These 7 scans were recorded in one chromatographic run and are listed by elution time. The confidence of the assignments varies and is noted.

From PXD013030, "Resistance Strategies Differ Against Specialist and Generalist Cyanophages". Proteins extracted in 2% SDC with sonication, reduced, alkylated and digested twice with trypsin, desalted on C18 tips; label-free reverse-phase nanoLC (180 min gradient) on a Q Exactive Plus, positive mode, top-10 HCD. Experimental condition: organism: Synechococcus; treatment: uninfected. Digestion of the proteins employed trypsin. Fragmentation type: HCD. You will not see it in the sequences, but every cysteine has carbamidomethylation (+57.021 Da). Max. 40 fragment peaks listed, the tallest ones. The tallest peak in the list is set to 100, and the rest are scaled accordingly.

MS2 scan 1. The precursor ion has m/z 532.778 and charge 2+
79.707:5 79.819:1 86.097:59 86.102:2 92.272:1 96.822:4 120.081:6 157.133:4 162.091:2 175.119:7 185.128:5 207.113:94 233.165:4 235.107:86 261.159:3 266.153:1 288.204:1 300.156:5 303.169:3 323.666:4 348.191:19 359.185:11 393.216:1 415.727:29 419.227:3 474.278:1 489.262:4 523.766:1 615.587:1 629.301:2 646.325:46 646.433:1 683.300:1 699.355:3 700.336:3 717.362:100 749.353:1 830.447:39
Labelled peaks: -
ID: unidentified

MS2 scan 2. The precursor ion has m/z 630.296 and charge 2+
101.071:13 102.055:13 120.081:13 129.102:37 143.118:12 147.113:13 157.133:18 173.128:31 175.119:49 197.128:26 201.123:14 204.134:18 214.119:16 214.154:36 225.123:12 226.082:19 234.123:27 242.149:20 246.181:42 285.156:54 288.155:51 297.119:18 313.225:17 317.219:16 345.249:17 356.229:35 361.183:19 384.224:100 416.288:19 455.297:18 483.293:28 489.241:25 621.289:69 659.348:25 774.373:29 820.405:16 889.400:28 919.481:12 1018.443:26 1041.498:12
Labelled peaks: -
ID: unknown

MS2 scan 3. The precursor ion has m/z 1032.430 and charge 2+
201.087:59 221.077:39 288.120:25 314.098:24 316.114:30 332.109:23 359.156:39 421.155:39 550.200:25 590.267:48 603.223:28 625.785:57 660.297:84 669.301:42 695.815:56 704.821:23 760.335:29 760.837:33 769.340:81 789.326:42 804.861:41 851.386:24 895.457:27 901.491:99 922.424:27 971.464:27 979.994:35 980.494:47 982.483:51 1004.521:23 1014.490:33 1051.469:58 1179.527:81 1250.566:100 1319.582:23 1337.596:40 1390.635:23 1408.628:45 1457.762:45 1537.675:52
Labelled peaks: -
ID: unidentified

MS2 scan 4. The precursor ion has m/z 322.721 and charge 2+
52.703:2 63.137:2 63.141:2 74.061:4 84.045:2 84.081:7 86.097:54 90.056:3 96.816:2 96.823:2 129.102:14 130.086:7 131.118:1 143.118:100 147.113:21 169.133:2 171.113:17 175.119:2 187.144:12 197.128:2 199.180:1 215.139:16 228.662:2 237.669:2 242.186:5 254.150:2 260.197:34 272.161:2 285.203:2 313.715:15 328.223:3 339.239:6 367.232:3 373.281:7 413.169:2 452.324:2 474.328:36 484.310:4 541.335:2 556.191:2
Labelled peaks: -
ID: unassigned

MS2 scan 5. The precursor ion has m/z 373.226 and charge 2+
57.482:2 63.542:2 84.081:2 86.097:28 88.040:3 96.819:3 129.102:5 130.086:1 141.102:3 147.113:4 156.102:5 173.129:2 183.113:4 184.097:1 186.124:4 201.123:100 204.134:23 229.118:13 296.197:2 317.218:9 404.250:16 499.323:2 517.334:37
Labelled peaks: 84.081 (K-NH3 immonium), 86.097 (L/I immonium), 88.040 (a1), 129.102 (y1-H2O), 130.086 (y1-NH3), 147.113 (y1), 186.124 (y2-H2O), 201.123 (a2), 204.134 (y2), 229.118 (b2), 317.218 (y3), 404.250 (y4), 499.323 (y5-H2O), 517.334 (y5)
ID: DILSIGK
Probability: 0.90
Mods: none
Chemical formula: C33H60N8O11

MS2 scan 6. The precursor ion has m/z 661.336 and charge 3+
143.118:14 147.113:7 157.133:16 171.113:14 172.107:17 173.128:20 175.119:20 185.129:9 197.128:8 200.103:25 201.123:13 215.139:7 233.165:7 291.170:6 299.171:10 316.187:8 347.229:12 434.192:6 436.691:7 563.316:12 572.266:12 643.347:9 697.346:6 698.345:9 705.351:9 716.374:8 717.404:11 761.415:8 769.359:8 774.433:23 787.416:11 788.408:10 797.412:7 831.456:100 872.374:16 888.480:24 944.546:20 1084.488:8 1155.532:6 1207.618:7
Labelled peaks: -
ID: not identified

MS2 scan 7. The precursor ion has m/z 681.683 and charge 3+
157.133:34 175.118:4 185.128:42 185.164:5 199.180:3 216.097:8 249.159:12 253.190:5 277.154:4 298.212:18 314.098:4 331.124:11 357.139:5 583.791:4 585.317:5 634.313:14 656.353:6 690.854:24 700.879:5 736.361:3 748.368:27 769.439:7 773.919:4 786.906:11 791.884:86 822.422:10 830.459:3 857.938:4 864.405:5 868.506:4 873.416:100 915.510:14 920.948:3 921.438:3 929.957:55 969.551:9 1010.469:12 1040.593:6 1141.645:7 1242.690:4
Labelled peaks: -
ID: not identified